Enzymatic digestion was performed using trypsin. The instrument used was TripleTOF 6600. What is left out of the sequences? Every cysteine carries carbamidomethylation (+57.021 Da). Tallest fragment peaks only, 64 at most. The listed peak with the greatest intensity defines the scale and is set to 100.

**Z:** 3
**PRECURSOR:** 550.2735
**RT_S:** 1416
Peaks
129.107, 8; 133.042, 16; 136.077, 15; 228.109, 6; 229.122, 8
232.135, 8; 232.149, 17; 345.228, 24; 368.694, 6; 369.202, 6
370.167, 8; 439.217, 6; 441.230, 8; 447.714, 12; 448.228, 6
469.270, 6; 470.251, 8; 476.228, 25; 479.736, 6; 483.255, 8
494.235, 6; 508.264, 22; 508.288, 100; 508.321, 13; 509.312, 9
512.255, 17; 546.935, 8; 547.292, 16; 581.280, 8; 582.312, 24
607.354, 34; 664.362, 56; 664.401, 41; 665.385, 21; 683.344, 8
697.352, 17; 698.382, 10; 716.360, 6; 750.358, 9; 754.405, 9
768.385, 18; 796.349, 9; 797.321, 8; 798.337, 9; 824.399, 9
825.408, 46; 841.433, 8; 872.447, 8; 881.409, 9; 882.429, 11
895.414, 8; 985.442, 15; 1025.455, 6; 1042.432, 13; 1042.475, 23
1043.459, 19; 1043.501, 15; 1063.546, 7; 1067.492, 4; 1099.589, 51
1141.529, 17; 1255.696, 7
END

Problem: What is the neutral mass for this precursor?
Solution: Multiplying (m/z − 1.00728) by 3 gives a neutral mass of 1647.799 Da.

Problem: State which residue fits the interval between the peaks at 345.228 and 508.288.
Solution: Gap of 163.060 observed, consistent with residue mass 163.063 for tyrosine (Y).

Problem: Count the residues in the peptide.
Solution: Peptide length = 16 residues.

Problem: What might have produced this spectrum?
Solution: VPSNAIDAGCGVYIGR (confidence 0.99)

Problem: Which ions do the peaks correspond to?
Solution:
- 133.042: immonium C(cam)
- 136.077: immonium Y
- 345.228: y3
- 483.255: PSNAI internal
- 508.288: y4
- 607.354: y5
- 697.352: b7
- 768.385: b8
- 824.399: y7
- 825.408: b9
- 985.442: b10
- 1042.475: b11
- 1067.492: y10
- 1141.529: b12

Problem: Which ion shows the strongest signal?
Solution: What appears at m/z 508.288 is y4, namely the last 4 residues (YIGR), charge 1+.

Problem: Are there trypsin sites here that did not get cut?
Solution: No, none.